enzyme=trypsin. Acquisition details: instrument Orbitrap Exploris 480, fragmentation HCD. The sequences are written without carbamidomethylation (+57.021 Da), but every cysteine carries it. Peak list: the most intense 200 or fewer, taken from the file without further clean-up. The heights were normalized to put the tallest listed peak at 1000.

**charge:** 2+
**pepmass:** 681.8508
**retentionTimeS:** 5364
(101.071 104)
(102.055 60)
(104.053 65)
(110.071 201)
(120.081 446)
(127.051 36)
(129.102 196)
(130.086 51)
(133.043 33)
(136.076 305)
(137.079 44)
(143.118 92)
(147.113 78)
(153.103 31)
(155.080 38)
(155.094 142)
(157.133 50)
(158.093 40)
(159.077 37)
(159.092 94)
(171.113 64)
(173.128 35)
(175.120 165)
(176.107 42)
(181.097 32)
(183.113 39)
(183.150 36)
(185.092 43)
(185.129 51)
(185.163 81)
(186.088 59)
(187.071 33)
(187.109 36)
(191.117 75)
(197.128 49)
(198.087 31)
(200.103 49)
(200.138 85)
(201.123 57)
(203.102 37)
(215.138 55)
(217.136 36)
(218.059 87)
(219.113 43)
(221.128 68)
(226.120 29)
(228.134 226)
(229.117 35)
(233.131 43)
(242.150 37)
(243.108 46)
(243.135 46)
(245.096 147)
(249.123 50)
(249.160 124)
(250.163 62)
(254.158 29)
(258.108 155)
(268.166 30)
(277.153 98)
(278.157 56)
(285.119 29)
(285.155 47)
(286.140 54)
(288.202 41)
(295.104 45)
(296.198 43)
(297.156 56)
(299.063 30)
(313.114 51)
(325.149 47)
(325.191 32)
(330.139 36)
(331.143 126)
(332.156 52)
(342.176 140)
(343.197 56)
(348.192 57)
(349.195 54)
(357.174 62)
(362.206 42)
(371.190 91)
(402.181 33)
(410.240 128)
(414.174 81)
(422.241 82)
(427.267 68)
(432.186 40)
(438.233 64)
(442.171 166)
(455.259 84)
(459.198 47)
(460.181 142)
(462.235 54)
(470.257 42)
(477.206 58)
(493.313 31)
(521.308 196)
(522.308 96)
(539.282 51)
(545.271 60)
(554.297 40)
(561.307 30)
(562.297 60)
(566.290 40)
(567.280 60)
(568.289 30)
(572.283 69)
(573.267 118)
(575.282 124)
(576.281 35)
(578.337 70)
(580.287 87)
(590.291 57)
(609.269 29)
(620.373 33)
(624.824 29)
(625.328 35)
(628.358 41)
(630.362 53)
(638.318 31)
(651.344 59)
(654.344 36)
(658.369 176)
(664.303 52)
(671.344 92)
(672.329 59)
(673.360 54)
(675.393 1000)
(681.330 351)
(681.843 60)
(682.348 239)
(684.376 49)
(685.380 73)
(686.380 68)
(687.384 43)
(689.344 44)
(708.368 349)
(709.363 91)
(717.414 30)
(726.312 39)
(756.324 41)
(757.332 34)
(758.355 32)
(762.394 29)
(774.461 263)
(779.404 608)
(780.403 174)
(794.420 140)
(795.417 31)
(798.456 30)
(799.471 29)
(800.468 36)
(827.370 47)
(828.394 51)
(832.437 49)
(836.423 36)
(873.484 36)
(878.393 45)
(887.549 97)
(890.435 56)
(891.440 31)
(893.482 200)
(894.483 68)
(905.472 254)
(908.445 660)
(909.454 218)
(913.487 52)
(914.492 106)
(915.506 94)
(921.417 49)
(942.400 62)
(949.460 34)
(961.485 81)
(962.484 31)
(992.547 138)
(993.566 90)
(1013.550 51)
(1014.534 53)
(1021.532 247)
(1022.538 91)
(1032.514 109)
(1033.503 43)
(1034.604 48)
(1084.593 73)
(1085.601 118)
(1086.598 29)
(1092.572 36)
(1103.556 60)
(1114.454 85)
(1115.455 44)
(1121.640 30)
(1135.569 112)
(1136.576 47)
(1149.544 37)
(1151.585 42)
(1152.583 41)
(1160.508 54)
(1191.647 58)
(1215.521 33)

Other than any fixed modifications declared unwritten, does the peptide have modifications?
None to report.

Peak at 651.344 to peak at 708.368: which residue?
gap=57.024; residue=glycine (G); residue mass=57.021

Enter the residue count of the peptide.
A total of 13 residues.

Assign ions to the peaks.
{"102.055": "imm E", "136.076": "imm Y", "137.079": "imm Y isotope", "158.093": "y1-NH3", "175.120": "y1", "200.138": "a3", "228.134": "b3", "258.108": "internal EAG", "285.155": "internal GLN", "288.202": "y2", "325.149": "b4-NH3", "342.176": "b4", "348.192": "internal AYL", "357.174": "internal NLE", "371.190": "internal LEAG", "427.267": "a5", "438.233": "b5-NH3", "455.259": "b5", "470.257": "internal LNLE", "566.290": "b6-H2O", "567.280": "b6-NH3", "638.318": "b7-NH3", "651.344": "y5", "708.368": "y6", "779.404": "y7", "780.403": "y7 isotope", "890.435": "y8-H2O", "891.440": "y8-H2O isotope", "908.445": "y8", "909.454": "y8 isotope", "1021.532": "y9", "1022.538": "y9 isotope", "1135.569": "y10", "1136.576": "y10 isotope"}

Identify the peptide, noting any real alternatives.
1. GGLNLEAGEAYLR (prob. 99%)

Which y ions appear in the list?
y1, y2, y5, y6, y7, y8, y9 and y10.